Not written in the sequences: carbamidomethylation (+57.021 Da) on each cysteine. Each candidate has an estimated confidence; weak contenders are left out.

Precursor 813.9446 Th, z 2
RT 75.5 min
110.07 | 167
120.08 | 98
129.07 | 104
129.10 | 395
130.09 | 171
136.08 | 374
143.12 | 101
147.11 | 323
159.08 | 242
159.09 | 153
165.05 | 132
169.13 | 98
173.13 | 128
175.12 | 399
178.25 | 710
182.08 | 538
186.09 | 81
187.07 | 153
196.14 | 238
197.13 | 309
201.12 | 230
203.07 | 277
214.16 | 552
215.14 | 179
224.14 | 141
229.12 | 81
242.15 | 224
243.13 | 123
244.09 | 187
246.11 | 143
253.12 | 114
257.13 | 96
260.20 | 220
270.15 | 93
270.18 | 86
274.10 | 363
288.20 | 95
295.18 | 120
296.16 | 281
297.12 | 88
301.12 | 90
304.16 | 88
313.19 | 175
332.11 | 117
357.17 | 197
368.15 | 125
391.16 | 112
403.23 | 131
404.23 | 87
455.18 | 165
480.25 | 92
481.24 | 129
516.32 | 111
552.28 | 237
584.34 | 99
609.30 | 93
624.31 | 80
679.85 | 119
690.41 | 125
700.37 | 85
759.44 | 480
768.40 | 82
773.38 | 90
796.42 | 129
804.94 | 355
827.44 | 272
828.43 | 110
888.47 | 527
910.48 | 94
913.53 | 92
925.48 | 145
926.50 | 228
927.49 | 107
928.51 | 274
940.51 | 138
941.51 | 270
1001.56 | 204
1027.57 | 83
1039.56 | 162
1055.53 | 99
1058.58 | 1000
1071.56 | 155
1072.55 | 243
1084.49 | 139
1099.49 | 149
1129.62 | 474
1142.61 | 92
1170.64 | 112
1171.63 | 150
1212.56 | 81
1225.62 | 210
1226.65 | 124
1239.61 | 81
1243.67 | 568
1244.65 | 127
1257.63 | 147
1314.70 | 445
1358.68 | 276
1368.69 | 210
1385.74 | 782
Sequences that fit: {"QIAANAGLEGSVIVER": 0.99}
Chemical formula: C69H119N21O24; Monoisotopic mass: 1625.8737 Da; Mass error: +0.6 ppm; Explained intensity: 41%; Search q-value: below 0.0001; Observed mass: 1625.875 Da; Order not fixed by the main ion series: Q1-I2, S11-V12
Labelled peaks: 1058.58 (y10), 1385.74 (y14), 1243.67 (y12), 214.16 (a2), 888.47 (y8), 759.44 (y7), 1129.62 (y11), 1314.70 (y13), 175.12 (y1), 274.10 (internal EGS), 804.94 (parent-H2O++), 296.16 (b3-NH3), 552.28 (b6-NH3), 242.15 (b2), 1001.56 (y9), 357.17 (internal GLEG), 313.19 (b3), 925.48 (b10), 224.14 (b2-H2O), 403.23 (y3), 481.24 (b5-NH3), 1226.65 (y12-NH3), 295.18 (b3-H2O), 516.32 (y4), 257.13 (internal AAN), 609.30 (b7-NH3), 480.25 (b5-H2O), 304.16 (y2)

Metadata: Sample source (organism): Moorella thermoacetica ATCC 39073. The digest was prepared with trypsin. MS/MS on Orbitrap Fusion Lumos, fragmentation by HCD.